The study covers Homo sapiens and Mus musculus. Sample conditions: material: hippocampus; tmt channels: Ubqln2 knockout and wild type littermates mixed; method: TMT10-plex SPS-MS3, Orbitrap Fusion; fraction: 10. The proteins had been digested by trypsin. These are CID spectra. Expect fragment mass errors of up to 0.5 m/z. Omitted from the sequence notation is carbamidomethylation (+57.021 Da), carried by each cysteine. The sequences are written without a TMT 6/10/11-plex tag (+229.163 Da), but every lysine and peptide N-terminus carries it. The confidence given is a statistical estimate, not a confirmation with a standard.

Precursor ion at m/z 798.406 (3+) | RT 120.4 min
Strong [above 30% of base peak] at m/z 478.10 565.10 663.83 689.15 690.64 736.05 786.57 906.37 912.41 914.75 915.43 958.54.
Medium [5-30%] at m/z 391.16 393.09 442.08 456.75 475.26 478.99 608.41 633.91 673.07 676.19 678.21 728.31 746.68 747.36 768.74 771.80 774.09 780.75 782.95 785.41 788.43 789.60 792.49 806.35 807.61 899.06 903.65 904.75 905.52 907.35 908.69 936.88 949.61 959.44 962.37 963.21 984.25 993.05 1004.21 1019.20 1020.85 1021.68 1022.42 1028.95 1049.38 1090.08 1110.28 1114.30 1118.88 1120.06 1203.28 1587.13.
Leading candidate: DLAQAALSDTESGVQLSSSER [confident]
Modifications: only the fixed ones
Elemental formula: C95[13C]4H166N27[15N]O40
Bonds covered: 12 of 20
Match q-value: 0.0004
Protein: Rootletin (Crocc, Q8CJ40)
Taxon: Mus musculus
Measured neutral mass: 2392.196 Da
Stretches of unproven order: D1-A5, A6-L7, S8-D9, G13-V14, S19-E20
What each peak is:
958.54	b17^2
478.10	y4
915.43	b16^2
565.10	y5
736.05	b13-H2O^2
912.41	b7
663.83	b11-H2O^2
678.21	y6
806.35	y7
949.61	b17-H2O^2
993.05	b18-H2O^2
1049.38	y10
608.41	b10^2
728.31	b5
962.37	y9
478.99	y4 13C
391.16	y3
1110.28	b20^2
673.07	b11^2
785.41	b14-H2O^2
963.21	y9 13C
1114.30	b9
792.49	precursor-H2O^3